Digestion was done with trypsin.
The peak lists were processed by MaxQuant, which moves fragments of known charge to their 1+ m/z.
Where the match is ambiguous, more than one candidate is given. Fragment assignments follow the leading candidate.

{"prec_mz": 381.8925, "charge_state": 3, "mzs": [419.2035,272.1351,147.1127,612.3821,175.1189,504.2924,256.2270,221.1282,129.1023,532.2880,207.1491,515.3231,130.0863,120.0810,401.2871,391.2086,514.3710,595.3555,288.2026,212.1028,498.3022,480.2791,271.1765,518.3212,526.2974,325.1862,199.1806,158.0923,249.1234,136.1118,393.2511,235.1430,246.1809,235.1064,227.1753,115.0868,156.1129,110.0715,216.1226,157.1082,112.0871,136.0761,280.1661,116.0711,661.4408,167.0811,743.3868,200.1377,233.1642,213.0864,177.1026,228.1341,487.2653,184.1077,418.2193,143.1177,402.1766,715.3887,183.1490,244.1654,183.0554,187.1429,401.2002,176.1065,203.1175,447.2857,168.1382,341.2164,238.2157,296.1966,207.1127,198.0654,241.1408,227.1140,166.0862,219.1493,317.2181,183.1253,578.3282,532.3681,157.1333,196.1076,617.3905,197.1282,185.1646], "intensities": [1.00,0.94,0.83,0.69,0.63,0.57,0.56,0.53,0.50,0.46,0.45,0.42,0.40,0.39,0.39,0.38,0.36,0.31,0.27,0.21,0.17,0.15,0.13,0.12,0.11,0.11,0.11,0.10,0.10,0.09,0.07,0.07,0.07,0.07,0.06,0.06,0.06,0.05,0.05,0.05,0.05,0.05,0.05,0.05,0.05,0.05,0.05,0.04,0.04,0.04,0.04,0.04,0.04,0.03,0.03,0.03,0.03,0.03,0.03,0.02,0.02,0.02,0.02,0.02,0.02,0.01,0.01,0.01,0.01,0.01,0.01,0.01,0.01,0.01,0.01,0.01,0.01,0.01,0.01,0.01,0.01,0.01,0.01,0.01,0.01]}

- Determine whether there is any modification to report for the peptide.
  No modifications to list.

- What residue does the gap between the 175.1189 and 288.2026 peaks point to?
  The gap is 113.0837, which matches leucine or isoleucine (L/I), residue mass 113.0841.

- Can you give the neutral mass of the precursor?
  It is 1142.656 Da, since (m/z − 1.00728) × 3 gives that value.

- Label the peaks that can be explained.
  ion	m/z
b(3)	419.2035
b(2)	272.1351
y(5)	612.3821
y(1)	175.1189
a(4)	504.2924
b(4)	532.2880
Imm-F	120.0810
y(3)	401.2871
a(3)	391.2086
y(5)-NH3	595.3555
y(2)	288.2026
int(PN)	212.1028
y(4)-NH3	498.3022
y(2)-NH3	271.1765
int(LPN)	325.1862
int(LL-CO)	199.1806
y(1)-NH3	158.0923
int(LL)	227.1753
y(1)-H2O	157.1082
Imm-R-NH3	112.0871
b(6)	743.3868
int(NL-CO)	200.1377
int(NL)	228.1341
int(PN-CO)	184.1077
b(3)-NH3	402.1766
a(6)	715.3887
int(NLL)	341.2164

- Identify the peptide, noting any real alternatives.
  RDFLPNLLR
Estimated probability: 99%
Alternative assignments: n/a